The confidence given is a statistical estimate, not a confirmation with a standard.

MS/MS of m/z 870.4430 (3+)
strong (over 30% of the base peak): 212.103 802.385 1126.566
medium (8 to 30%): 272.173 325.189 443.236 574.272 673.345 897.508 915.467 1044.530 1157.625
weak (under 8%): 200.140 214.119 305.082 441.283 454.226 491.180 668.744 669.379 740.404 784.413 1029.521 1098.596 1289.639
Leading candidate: KVNVIDDLM(ox)IYYPNIEVMGNPR
Estimated confidence: very high
Mass error: +1.6 ppm | Explained intensity: 93% | Bonds covered: 14 of 21 | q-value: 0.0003 | Observed mass: 2608.307 Da
Fragment assignments: 212.10 (PN internal); 214.12 (VN internal); 272.17 (y2); 325.19 (b3-NH3); 441.28 (b4); 443.24 (y4); 454.23 (PNIE internal); 491.18 (DDLM(ox) internal); 574.27 (y5); 673.35 (y6); 784.41 (b7); 802.39 (y7); 897.51 (b8); 915.47 (y8); 1029.52 (y9); 1044.53 (b9); 1126.57 (y10); 1157.63 (b10); 1289.64 (y11)

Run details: Derived from Sordaria macrospora. Sample conditions: material: mycelium, biotin affinity-enriched proteins; medium: Biomalt maize medium. The digesting enzyme was trypsin. Instrument used: Q Exactive HF. Processing: isotope clusters collapsed and converted to charge 1; other peaks left as measured.